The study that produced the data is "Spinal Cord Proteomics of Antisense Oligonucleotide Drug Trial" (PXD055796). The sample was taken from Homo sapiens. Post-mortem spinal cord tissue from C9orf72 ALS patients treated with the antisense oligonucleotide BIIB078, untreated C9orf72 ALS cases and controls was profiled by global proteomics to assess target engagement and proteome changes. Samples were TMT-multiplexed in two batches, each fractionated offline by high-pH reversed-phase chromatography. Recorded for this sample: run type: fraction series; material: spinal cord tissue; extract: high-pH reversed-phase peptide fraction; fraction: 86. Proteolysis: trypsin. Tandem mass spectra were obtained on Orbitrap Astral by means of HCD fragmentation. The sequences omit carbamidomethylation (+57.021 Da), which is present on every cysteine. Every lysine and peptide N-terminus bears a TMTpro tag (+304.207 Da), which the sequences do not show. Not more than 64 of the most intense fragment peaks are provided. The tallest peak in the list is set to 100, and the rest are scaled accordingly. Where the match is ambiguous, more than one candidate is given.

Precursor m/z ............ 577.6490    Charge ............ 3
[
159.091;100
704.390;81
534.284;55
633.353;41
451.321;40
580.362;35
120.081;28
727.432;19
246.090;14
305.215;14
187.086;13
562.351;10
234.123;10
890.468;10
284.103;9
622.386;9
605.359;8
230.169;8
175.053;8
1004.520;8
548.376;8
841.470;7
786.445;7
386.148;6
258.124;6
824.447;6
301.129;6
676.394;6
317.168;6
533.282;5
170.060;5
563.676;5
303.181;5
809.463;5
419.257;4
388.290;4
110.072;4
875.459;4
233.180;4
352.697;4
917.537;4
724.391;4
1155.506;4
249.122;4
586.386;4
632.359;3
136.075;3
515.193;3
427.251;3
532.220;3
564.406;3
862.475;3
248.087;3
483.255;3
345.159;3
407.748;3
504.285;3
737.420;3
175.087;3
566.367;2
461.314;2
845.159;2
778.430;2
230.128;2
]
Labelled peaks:
m/z 451.321: y1+
m/z 580.362: y2+
m/z 727.432: y3+
m/z 841.470: y4+
m/z 419.257: b1+
m/z 534.284: b2+
m/z 633.353: b3+
m/z 704.390: b4+
m/z 890.468: b5+
m/z 1004.520: b6+
m/z 562.351: y2-H2O+
m/z 824.447: y4-NH3+
m/z 605.359: a3+
m/z 676.394: a4+
m/z 862.475: a5+
m/z 230.128: int AW-CO
m/z 258.124: int AW
m/z 301.129: int WN
m/z 120.081: Imm-F
m/z 159.091: Imm-W
m/z 305.215: whole tag
Match: NDVAWNFEK
Confidence: 99%
Elemental formula: C67[13C]14H121N15[15N]4O22
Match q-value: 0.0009
Protein: Glutathione peroxidase 1 (GPX1, P07203)
Measured neutral mass: 1729.925 Da